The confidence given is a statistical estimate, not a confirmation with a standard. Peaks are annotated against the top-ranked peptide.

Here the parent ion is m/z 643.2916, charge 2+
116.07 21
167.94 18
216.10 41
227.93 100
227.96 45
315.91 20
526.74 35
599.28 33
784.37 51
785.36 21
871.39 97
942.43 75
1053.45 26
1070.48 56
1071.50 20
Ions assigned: b2 (216.10), y10-H2O++ (526.74), y5 (599.28), y7 (784.37), y8 (871.39), y9 (942.43), y10-NH3 (1053.45), y10 (1070.48)
Peptide call: SQQASGQSYSSR
Reliability: fairly confident, 90%
Theoretical neutral mass: 1284.5695 Da
Error: -0.6 ppm
Explained intensity: 63%
Bonds covered: 5 of 11
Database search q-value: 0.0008
Source protein: Keratin, type I cytoskeletal 16 (KRT16, P08779)
Protein positions: 430-441
Measured neutral mass: 1284.569 Da
Termini: one end was not made by the enzyme
Order taken from the database: S1-Q2, G6-Q7, S8-R12

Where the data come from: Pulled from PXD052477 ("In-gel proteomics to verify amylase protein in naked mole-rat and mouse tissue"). The study's record names Mus musculus and Heterocephalus glaber. Protease for the digest: trypsin. Spectra were recorded on Orbitrap Exploris 480 using HCD fragmentation.